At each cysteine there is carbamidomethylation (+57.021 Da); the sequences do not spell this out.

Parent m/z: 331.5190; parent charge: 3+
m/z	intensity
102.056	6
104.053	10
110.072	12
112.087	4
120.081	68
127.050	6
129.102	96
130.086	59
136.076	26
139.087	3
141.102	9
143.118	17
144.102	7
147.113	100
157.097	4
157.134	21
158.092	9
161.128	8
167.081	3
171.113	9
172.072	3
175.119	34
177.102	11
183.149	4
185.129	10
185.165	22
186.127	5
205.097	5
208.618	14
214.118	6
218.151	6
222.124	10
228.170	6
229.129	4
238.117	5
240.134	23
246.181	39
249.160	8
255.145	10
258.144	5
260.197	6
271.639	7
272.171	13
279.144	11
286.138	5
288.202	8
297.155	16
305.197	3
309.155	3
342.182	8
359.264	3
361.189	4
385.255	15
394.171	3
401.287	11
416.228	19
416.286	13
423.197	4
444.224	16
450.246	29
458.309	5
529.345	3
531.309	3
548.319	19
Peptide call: EKGFDGLVK [very strong]
Modified residues: none
Calculated mass: 991.5338 Da
Precursor error: +1.3 ppm
Bonds covered: 6 of 8
Organism: Neurospora crassa
Residues the ladder does not order: E1-K2, G3-F4
Peak identities:
102.056	6	a1
104.053	10	unknown
110.072	12	unknown
112.087	4	unknown
120.081	68	imm. F
127.050	6	unknown
129.102	96	y1-H2O
130.086	59	y1-NH3
136.076	26	unknown
139.087	3	unknown
141.102	9	unknown
143.118	17	unknown
144.102	7	unknown
147.113	100	y1
157.097	4	unknown
157.134	21	unknown
158.092	9	unknown
161.128	8	unknown
167.081	3	unknown
171.113	9	unknown
172.072	3	unknown
175.119	34	unknown
177.102	11	unknown
183.149	4	unknown
185.129	10	unknown
185.165	22	unknown
186.127	5	unknown
205.097	5	unknown
208.618	14	unknown
214.118	6	unknown
218.151	6	unknown
222.124	10	unknown
228.170	6	y2-H2O
229.129	4	unknown
238.117	5	unknown
240.134	23	b2-H2O
246.181	39	y2
249.160	8	unknown
255.145	10	unknown
258.144	5	b2
260.197	6	unknown
271.639	7	unknown
272.171	13	unknown
279.144	11	unknown
286.138	5	internal-DGL
288.202	8	unknown
297.155	16	b3-H2O
305.197	3	unknown
309.155	3	unknown
342.182	8	unknown
359.264	3	y3
361.189	4	unknown
385.255	15	unknown
394.171	3	unknown
401.287	11	unknown
416.228	19	unknown
416.286	13	y4
423.197	4	unknown
444.224	16	b4-H2O
450.246	29	unknown
458.309	5	unknown
529.345	3	unknown
531.309	3	y5
548.319	19	unknown

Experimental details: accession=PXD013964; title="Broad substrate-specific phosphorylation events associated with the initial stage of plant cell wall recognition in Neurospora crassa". Organism(s): Neurospora crassa. Experimental condition: strain: FGSC 2489; genotype: wild type; medium: Vogel's salts, pre-grown on 2% sucrose; treatment: glucomannodextrins; dose: 2 mM; time: 2 minute. The protein sample was treated with trypsin for digestion. Instrument for these spectra: Q Exactive.